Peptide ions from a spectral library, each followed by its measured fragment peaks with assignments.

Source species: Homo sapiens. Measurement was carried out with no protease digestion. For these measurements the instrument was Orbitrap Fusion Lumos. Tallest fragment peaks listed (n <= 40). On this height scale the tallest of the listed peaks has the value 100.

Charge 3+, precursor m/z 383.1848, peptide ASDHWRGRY
<peaks>
104.0710:2.8
110.0718:6.1 "immonium H"
122.0816:5.8
131.0820:4.1 "a2"
136.0763:2.6 "immonium Y"
159.0770:2.0 "b2"
253.0940:2.9 "int(DH)"
262.2022:23.1
322.1158:2.0 "int(SDH-H2O)"
340.1264:3.0 "int(SDH)"
395.2051:2.9 "y3"
534.2803:3.4 "y4-NH3"
539.2580:4.5
557.2963:2.0
574.3235:4.1
651.3491:1.8
693.3713:1.6
694.3566:5.5
711.3820:27.0
720.3607:13.5 "y5-NH3"
737.3878:13.4 "y5"
809.3828:2.0
826.4093:12.9
832.4241:2.1
853.4099:1.5
857.4189:19.4 "y6-NH3"
874.4456:80.1 "y6"
895.4310:8.1
896.4153:3.8
913.4415:46.0
923.4260:1.5
954.4353:1.6
972.4476:5.2 "y7-NH3"
989.4733:31.2 "y7"
1041.4678:4.8
1058.4952:17.5 "y8-H2O"
1059.4814:4.3 "y8-NH3"
1076.5056:100.0 "y8"
1086.4889:6.0
1147.5415:2.5 "parent"
</peaks>
Confidence: 0.99

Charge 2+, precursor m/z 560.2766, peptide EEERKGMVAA
<peaks>
129.1027:2.1
161.0927:2.8 "y2"
231.0984:1.6 "a2"
462.2365:1.6
672.3338:1.5 "b5"
701.3789:1.9
732.4213:1.6 "y7"
766.3871:1.3
772.4150:1.4
784.3978:1.2
832.4016:1.1 "a7"
837.4243:3.9
842.3849:3.8 "b7-H2O"
855.4343:3.2
860.3959:7.1 "b7"
861.4640:5.4 "y8"
865.4553:4.7
883.4661:2.4
889.4042:1.9
913.4223:4.6
913.4594:10.8
931.4320:4.2
931.4720:15.1 "a8"
936.4926:2.0
941.4548:9.8 "b8-H2O"
954.5035:2.1
959.4644:11.4 "b8"
984.4965:8.6
986.4192:2.5
990.5067:2.9 "y9"
1002.5070:11.2 "a9"
1012.4909:4.7 "b9-H2O"
1030.5006:7.3 "b9"
1039.4457:5.2
1048.5121:2.8
1057.4567:3.5
1075.4673:13.5
1101.4867:1.3
1101.5400:21.9
1119.5503:100.0 "parent"
</peaks>
Confidence: 0.99